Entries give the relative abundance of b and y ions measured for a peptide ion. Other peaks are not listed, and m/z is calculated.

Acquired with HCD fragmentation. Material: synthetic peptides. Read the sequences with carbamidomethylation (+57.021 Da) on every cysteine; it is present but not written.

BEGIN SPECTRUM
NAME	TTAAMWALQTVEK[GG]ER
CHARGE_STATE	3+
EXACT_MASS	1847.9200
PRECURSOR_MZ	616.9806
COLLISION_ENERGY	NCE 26
| Mass | Height | Ion |
| ----- | ----- | ----- |
| 823.920 | 100 | y13++ |
| 875.458 | 89 | y6+ |
| 675.342 | 74 | y4+ |
| 687.362 | 57 | y10++ |
| 203.103 | 56 | b2+ |
| 1003.517 | 54 | y7+ |
| 774.410 | 49 | y5+ |
| 752.882 | 44 | y11++ |
| 788.401 | 39 | y12++ |
| 1116.601 | 26 | y8+ |
| 546.299 | 24 | y3+ |
| 345.177 | 20 | b4+ |
| 733.334 | 20 | b7+ |
| 1187.638 | 20 | y9+ |
| 502.262 | 16 | y7++ |
| 594.323 | 15 | y9++ |
| 304.162 | 12 | y2+ |
| 558.804 | 12 | y8++ |
| 874.443 | 12 | y14++ |
| 274.140 | 11 | b3+ |
| 438.233 | 9 | y6++ |
| 387.709 | 7 | y5++ |
| 476.217 | 7 | b5+ |
| 662.297 | 7 | b6+ |
| 846.418 | 7 | b8+ |
| 1373.717 | 4 | y10+ |
| 338.175 | 3 | y4++ |
| 1075.524 | 3 | b10+ |
| 974.476 | 2 | b9+ |
END SPECTRUM

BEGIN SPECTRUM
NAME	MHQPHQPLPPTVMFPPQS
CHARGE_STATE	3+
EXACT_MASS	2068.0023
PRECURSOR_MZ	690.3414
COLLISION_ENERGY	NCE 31
| Mass | Height | Ion |
| ----- | ----- | ----- |
| 428.214 | 100 | y4+ |
| 682.351 | 42 | b12++ |
| 747.871 | 33 | b13++ |
| 331.161 | 30 | y3+ |
| 969.472 | 26 | b8+ |
| 821.405 | 22 | b14++ |
| 269.107 | 14 | b2+ |
| 485.240 | 13 | b8++ |
| 397.165 | 12 | b3+ |
| 632.816 | 11 | b11++ |
| 533.766 | 10 | b9++ |
| 380.171 | 9 | b6++ |
| 759.336 | 9 | b6+ |
| 575.282 | 8 | y5+ |
| 234.108 | 5 | y2+ |
| 428.698 | 4 | b7++ |
| 106.050 | 3 | y1+ |
| 631.277 | 3 | b5+ |
| 1100.544 | 3 | y10+ |
| 582.293 | 2 | b10++ |
| 869.931 | 2 | b15++ |
| 918.458 | 2 | b16++ |
| 1003.492 | 2 | y9+ |
| 1163.578 | 2 | b10+ |
| 1066.525 | 1 | b9+ |
| 1363.694 | 1 | b12+ |
| 1494.734 | 1 | b13+ |
END SPECTRUM

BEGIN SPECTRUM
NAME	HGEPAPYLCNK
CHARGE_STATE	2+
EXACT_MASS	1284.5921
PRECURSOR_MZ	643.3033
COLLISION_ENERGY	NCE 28
| Mass | Height | Ion |
| ----- | ----- | ----- |
| 962.476 | 100 | y8+ |
| 324.130 | 82 | b3+ |
| 195.088 | 47 | b2+ |
| 794.387 | 40 | y6+ |
| 1148.541 | 37 | y10+ |
| 865.420 | 27 | b8+ |
| 421.183 | 25 | b4+ |
| 492.220 | 25 | b5+ |
| 1091.519 | 19 | y9+ |
| 261.156 | 17 | y2+ |
| 752.336 | 17 | b7+ |
| 1025.451 | 15 | b9+ |
| 534.270 | 12 | y4+ |
| 147.113 | 9 | y1+ |
| 1139.494 | 7 | b10+ |
| 295.140 | 4 | b6++ |
| 433.215 | 3 | y7++ |
| 481.742 | 3 | y8++ |
| 589.273 | 3 | b6+ |
| 697.334 | 3 | y5+ |
| 376.672 | 2 | b7++ |
| 397.697 | 2 | y6++ |
END SPECTRUM

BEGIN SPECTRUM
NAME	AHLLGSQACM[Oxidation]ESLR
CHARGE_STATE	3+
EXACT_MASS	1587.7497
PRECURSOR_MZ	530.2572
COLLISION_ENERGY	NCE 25
| Mass | Height | Ion |
| ----- | ----- | ----- |
| 811.344 | 100 | y6+ |
| 651.313 | 96 | y5+ |
| 406.175 | 79 | y6++ |
| 504.278 | 60 | y4+ |
| 707.383 | 60 | b7+ |
| 882.381 | 59 | y7+ |
| 778.421 | 49 | b8+ |
| 441.694 | 44 | y7++ |
| 389.714 | 36 | b8++ |
| 375.235 | 34 | y3+ |
| 354.195 | 27 | b7++ |
| 322.187 | 25 | b3+ |
| 492.293 | 24 | b5+ |
| 579.325 | 24 | b6+ |
| 209.103 | 20 | b2+ |
| 435.271 | 16 | b4+ |
| 175.119 | 15 | y1+ |
| 326.160 | 14 | y5++ |
| 288.203 | 10 | y2+ |
| 938.451 | 9 | b9+ |
| 469.729 | 6 | b9++ |
| 634.292 | 6 | y11++ |
| 505.723 | 5 | y8++ |
| 577.750 | 5 | y10++ |
| 690.834 | 5 | y12++ |
| 607.768 | 4 | b11++ |
| 543.247 | 3 | b10++ |
| 549.239 | 3 | y9++ |
| 290.166 | 2 | b6++ |
| 1085.487 | 1 | b10+ |
| 1154.493 | 1 | y10+ |
END SPECTRUM

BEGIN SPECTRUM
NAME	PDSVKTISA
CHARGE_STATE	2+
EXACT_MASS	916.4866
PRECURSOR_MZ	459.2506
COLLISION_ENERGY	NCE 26
| Mass | Height | Ion |
| ----- | ----- | ----- |
| 177.087 | 100 | y2+ |
| 213.087 | 79 | b2+ |
| 820.441 | 79 | y8+ |
| 705.414 | 74 | y7+ |
| 519.314 | 32 | y5+ |
| 741.414 | 32 | b7+ |
| 300.119 | 26 | b3+ |
| 414.727 | 26 | b8++ |
| 371.211 | 21 | b7++ |
| 399.187 | 21 | b4+ |
| 628.330 | 21 | b6+ |
| 527.282 | 16 | b5+ |
| 618.382 | 16 | y6+ |
| 828.446 | 11 | b8+ |
END SPECTRUM

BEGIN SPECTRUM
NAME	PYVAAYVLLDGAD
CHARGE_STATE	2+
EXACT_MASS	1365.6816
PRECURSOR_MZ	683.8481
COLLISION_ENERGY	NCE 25
| Mass | Height | Ion |
| ----- | ----- | ----- |
| 665.329 | 100 | b6+ |
| 764.398 | 91 | b7+ |
| 877.482 | 79 | b8+ |
| 603.298 | 71 | y6+ |
| 134.045 | 49 | y1+ |
| 490.214 | 48 | y5+ |
| 502.266 | 46 | b5+ |
| 377.130 | 45 | y4+ |
| 360.192 | 39 | b3+ |
| 262.103 | 37 | y3+ |
END SPECTRUM

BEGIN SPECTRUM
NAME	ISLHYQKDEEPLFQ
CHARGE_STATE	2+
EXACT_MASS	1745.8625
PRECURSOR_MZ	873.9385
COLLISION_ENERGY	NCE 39
| Mass | Height | Ion |
| ----- | ----- | ----- |
| 147.076 | 100 | y1+ |
| 294.145 | 74 | y2+ |
| 451.266 | 57 | b4+ |
| 614.330 | 38 | b5+ |
| 742.388 | 25 | b6+ |
| 201.123 | 17 | b2+ |
| 1243.595 | 13 | b10+ |
| 504.282 | 10 | y4+ |
| 985.510 | 9 | b8+ |
| 1114.553 | 8 | b9+ |
| 870.483 | 6 | b7+ |
| 493.259 | 4 | b8++ |
| 670.828 | 4 | b11++ |
| 622.301 | 3 | b10++ |
| 557.780 | 2 | b9++ |
END SPECTRUM

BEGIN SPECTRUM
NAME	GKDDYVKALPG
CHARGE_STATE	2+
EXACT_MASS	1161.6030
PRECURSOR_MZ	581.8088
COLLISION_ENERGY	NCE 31
| Mass | Height | Ion |
| ----- | ----- | ----- |
| 173.092 | 100 | y2+ |
| 990.525 | 35 | b9+ |
| 186.124 | 14 | b2+ |
| 877.441 | 9 | b8+ |
| 678.309 | 8 | b6+ |
| 806.404 | 8 | b7+ |
| 286.176 | 5 | y3+ |
| 301.151 | 5 | b3+ |
| 416.178 | 5 | b4+ |
| 485.308 | 4 | y5+ |
| 495.766 | 4 | b9++ |
| 439.224 | 3 | b8++ |
| 579.241 | 3 | b5+ |
| 977.494 | 3 | y9+ |
| 544.293 | 2 | b10++ |
| 553.298 | 2 | y10++ |
| 584.377 | 2 | y6+ |
| 747.440 | 1 | y7+ |
END SPECTRUM

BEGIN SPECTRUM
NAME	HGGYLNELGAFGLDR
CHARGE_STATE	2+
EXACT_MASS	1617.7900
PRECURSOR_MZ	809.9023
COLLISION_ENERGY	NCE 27
| Mass | Height | Ion |
| ----- | ----- | ----- |
| 1424.717 | 100 | y13+ |
| 1481.738 | 100 | y14+ |
| 195.088 | 89 | b2+ |
| 1091.548 | 79 | y10+ |
| 175.119 | 63 | y1+ |
| 848.462 | 58 | y8+ |
| 1204.632 | 58 | y11+ |
| 415.172 | 47 | b4+ |
| 528.257 | 42 | b5+ |
| 252.109 | 37 | b3+ |
| 735.378 | 37 | y7+ |
| 460.251 | 26 | y4+ |
| 607.320 | 21 | y5+ |
| 771.342 | 21 | b7+ |
| 977.505 | 21 | y9+ |
| 1367.695 | 21 | y12+ |
| 1444.686 | 21 | b14+ |
END SPECTRUM

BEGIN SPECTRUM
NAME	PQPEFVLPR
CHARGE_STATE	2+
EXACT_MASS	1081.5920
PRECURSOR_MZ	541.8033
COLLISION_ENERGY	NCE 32
| Mass | Height | Ion |
| ----- | ----- | ----- |
| 857.488 | 100 | y7+ |
| 226.119 | 45 | b2+ |
| 631.393 | 12 | y5+ |
| 429.248 | 10 | y7++ |
| 272.172 | 5 | y2+ |
| 760.435 | 5 | y6+ |
| 385.256 | 4 | y3+ |
| 175.119 | 3 | y1+ |
| 484.324 | 2 | y4+ |
| 985.547 | 2 | y8+ |
END SPECTRUM

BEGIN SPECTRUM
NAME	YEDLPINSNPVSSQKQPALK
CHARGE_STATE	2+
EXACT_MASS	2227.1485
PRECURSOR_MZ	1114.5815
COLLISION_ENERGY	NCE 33
| Mass | Height | Ion |
| ----- | ----- | ----- |
| 408.140 | 100 | b3+ |
| 854.473 | 75 | y16++ |
| 428.287 | 66 | y4+ |
| 1182.684 | 65 | y11+ |
| 986.563 | 25 | y9+ |
| 293.113 | 18 | b2+ |
| 911.015 | 17 | y17++ |
| 1296.727 | 17 | y12+ |
| 1497.802 | 15 | y14+ |
| 1383.759 | 14 | y13+ |
| 618.277 | 13 | b5+ |
| 899.531 | 13 | y8+ |
| 749.405 | 12 | y14++ |
| 1707.939 | 12 | y16+ |
| 521.224 | 10 | b4+ |
| 684.440 | 9 | y6+ |
| 260.197 | 8 | y2+ |
| 556.345 | 7 | y5+ |
| 1085.631 | 6 | y10+ |
| 147.113 | 5 | y1+ |
| 331.234 | 5 | y3+ |
| 932.436 | 5 | b8+ |
| 731.361 | 3 | b6+ |
| 812.499 | 3 | y7+ |
| 968.529 | 3 | y18++ |
| 1046.479 | 2 | b9+ |
END SPECTRUM

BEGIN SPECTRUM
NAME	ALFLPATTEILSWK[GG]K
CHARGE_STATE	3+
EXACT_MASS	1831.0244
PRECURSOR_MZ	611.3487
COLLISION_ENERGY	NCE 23
| Mass | Height | Ion |
| ----- | ----- | ----- |
| 694.383 | 100 | y11++ |
| 824.459 | 68 | y13++ |
| 750.925 | 25 | y12++ |
| 332.197 | 21 | b3+ |
| 185.128 | 19 | b2+ |
| 662.362 | 10 | y4+ |
| 445.281 | 8 | b4+ |
| 775.446 | 5 | y5+ |
| 575.330 | 4 | y3+ |
| 1387.758 | 3 | y11+ |
| 147.113 | 2 | y1+ |
| 815.466 | 2 | b8+ |
| 888.530 | 2 | y6+ |
| 1219.668 | 2 | y9+ |
| 388.227 | 1 | y5++ |
| 389.251 | 1 | y2+ |
| 881.001 | 1 | y14++ |
| 944.509 | 1 | b9+ |
| 1017.573 | 1 | y7+ |
| 1057.593 | 1 | b10+ |
| 1118.620 | 1 | y8+ |
END SPECTRUM

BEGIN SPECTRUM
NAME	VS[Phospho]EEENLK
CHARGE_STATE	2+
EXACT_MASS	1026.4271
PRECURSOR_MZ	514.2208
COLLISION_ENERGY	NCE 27
| Mass | Height | Ion |
| ----- | ----- | ----- |
| 928.366 | 100 | y7+ |
| 632.325 | 86 | y5+ |
| 761.368 | 66 | y6+ |
| 503.282 | 46 | y4+ |
| 147.113 | 28 | y1+ |
| 267.074 | 26 | b2+ |
| 374.240 | 26 | y3+ |
| 260.197 | 12 | y2+ |
| 316.666 | 4 | y5++ |
END SPECTRUM

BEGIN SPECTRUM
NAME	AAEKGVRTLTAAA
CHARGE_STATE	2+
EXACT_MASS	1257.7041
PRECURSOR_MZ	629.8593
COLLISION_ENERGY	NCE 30
| Mass | Height | Ion |
| ----- | ----- | ----- |
| 549.817 | 100 | b11++ |
| 585.336 | 95 | b12++ |
| 859.500 | 75 | y9+ |
| 514.298 | 58 | b10++ |
| 143.081 | 46 | b2+ |
| 161.092 | 35 | y2+ |
| 594.341 | 32 | y12++ |
| 494.301 | 28 | y10++ |
| 987.595 | 26 | y10+ |
| 1098.627 | 23 | b11+ |
| 703.410 | 20 | y7+ |
| 1027.589 | 18 | b10+ |
| 712.410 | 17 | b7+ |
| 272.124 | 15 | b3+ |
| 558.822 | 14 | y11++ |
| 926.542 | 14 | b9+ |
| 333.177 | 9 | y4+ |
| 463.775 | 9 | b9++ |
| 556.309 | 9 | b6+ |
| 1116.637 | 9 | y11+ |
| 802.478 | 8 | y8+ |
| 232.129 | 6 | y3+ |
| 400.219 | 5 | b4+ |
| 457.241 | 5 | b5+ |
END SPECTRUM